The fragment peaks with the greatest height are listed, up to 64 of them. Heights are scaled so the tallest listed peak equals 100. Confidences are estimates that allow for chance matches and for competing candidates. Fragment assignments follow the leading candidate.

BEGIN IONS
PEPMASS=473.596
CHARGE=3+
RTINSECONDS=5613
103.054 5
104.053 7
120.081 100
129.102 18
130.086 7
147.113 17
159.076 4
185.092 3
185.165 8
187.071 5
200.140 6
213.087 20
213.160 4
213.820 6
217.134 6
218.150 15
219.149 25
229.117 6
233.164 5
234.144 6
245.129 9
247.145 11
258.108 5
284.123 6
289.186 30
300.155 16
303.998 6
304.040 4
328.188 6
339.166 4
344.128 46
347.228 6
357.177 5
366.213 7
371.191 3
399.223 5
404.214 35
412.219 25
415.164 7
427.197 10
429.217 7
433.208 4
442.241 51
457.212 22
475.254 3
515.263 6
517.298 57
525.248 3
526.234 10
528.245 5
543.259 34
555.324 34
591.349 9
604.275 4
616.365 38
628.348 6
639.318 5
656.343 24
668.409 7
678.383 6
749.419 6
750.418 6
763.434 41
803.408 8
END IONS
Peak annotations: 104.053: immonium M | 120.081: immonium F | 129.102: y1-H2O | 130.086: y1-NH3 | 147.113: y1 | 159.076: DA-CO internal | 185.092: PD-CO internal | 185.165: VI-CO internal | 187.071: DA internal | 200.140: b2 | 213.087: PD internal | 213.160: VI internal | 218.150: y2 | 219.149: FV-CO internal | 229.117: ID internal | 245.129: MI internal | 247.145: FV internal | 258.108: DAA internal | 284.123: APD internal | 289.186: y3 | 300.155: IDA internal | 328.188: VID internal | 344.128: PDM internal | 371.191: IDAA internal | 399.223: VIDA internal | 404.214: y4 | 412.219: b4 | 415.164: APDM internal | 457.212: PDMI internal | 475.254: FVID internal | 515.263: a5 | 517.298: y5 | 525.248: b5-H2O | 526.234: b5-NH3 | 543.259: b5 | 604.275: PDMIF internal | 616.365: y6 | 628.348: a6 | 639.318: b6-NH3 | 656.343: b6 | 763.434: y7 | 803.408: b7
Ranking:
1) KAPDMIFVIDAAK, probability 99%
Formula: C65H107N15O18S
Calculated monoisotopic mass: 1417.7639 Da
Matched intensity: 78%
Cleavages seen: 10 of 12
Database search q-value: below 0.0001
Organism: Helicobacter cinaedi
Measured neutral mass: 1417.766 Da
Order not fixed by the main ion series: K1-A2, P3-D4

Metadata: Biological source: Helicobacter cinaedi CCUG 18818 = ATCC BAA-847. Conditions of this sample: strain: ATCC BAA-847. The proteins were cleaved with trypsin. The peptides were measured on Q Exactive HF.